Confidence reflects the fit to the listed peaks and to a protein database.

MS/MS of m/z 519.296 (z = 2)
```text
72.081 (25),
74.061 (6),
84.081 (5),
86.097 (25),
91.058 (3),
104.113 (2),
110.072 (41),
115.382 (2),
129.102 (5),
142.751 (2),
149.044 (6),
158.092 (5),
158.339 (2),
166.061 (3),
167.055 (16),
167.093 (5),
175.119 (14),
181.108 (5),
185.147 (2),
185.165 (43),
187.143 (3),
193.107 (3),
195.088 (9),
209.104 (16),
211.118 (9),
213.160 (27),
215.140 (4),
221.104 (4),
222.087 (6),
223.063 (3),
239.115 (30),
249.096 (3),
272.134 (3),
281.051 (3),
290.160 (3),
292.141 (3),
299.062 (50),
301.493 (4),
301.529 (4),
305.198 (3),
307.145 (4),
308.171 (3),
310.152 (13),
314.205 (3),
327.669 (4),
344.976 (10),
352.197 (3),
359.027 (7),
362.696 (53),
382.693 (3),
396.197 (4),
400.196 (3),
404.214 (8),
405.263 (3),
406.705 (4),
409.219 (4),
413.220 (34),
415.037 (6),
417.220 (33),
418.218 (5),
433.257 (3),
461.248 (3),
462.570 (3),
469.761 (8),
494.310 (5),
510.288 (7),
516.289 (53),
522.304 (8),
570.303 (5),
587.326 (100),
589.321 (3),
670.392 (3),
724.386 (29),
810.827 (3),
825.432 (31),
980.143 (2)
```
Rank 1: VLTHAVGANR [secure, 99%]
Modifications: none
Elemental formula: C44H76N16O13
Monoisotopic mass: 1036.5778 Da
Explained intensity: 76%
Bonds covered: 7 of 9
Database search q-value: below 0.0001
Observed mass: 1036.577 Da
Fragment annotation: 587.326 y6+; 362.696 y7++; 516.289 y5+; 185.165 a2+; 110.072 imm(H); 413.220 y8++; 417.220 y4+; 825.432 y8+; 239.115 int TH; 724.386 y7+; 213.160 b2+; 72.081 imm(V); 86.097 imm(L/I); 209.104 int HA; 175.119 y1+; 310.152 int THA; 211.118 int TH-CO; 404.214 y8-H2O++; 469.761 y9++; 522.304 b5+; 510.288 precursor-H2O++; 74.061 imm(T); 158.092 y1-NH3+; 494.310 a5+; 181.108 int HA-CO; 570.303 y6-NH3+; 215.140 int LT; 409.219 int THAV; 221.104 int TH-H2O; 308.171 int HAV; 433.257 b4-H2O+; 314.205 b3+; 400.196 y4-NH3+; 352.197 int LTH; 187.143 int LT-CO; 272.134 y2-NH3+; 292.141 int THA-H2O; 461.248 y9-NH3++

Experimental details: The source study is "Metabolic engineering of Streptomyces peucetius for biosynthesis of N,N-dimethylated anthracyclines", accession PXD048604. Species of origin: Streptomyces peucetius subsp. caesius. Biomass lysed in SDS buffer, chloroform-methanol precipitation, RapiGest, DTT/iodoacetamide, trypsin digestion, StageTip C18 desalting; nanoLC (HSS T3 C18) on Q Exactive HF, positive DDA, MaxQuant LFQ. The sample was digested using trypsin. Spectra from Q Exactive HF, fragmentation method HCD.